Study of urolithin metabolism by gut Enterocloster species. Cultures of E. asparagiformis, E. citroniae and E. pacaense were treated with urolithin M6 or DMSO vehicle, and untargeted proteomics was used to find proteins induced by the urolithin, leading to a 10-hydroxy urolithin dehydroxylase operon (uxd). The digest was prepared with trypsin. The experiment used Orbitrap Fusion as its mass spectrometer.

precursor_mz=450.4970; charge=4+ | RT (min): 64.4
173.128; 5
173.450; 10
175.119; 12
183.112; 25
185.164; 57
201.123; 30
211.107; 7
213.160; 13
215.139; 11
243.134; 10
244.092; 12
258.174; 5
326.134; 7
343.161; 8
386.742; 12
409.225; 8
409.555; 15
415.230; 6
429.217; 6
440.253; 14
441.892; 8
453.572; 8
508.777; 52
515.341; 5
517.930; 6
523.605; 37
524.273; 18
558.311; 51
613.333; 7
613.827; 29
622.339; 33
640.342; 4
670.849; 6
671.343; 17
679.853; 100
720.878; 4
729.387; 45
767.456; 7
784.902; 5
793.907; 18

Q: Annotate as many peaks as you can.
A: 175.119 = y1; 185.164 = a2; 213.160 = b2; 215.139 = IE-CO internal; 243.134 = IE internal; 244.092 = DQ internal; 258.174 = y4²⁺; 343.161 = VDQ internal; 386.742 = y6²⁺; 415.230 = y10³⁺; 453.572 = y11³⁺; 508.777 = y8²⁺; 515.341 = y4; 558.311 = y9²⁺; 613.333 = y10-H2O²⁺; 613.827 = y10-NH3²⁺; 622.339 = y10²⁺; 670.849 = y11-H2O²⁺; 671.343 = y11-NH3²⁺; 679.853 = y11²⁺; 720.878 = y12-NH3²⁺; 729.387 = y12²⁺; 784.902 = y13-H2O²⁺; 793.907 = y13²⁺

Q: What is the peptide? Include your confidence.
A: VIEVDQVDEKEALRR
P(correct): 0.99

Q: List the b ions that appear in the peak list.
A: b2.

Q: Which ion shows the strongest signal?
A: At m/z 679.853 the ion is y11²⁺, which denotes the last 11 residues (DQVDEKEALRR), charge 2+.

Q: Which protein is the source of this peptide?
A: Cytidylate kinase (CLOSTASPAR_05674, C0D8S5, [Clostridium] asparagiforme), residues 143 to 157.

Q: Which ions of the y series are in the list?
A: y1, y4, y6, y8, y9, y10, y11, y12 and y13.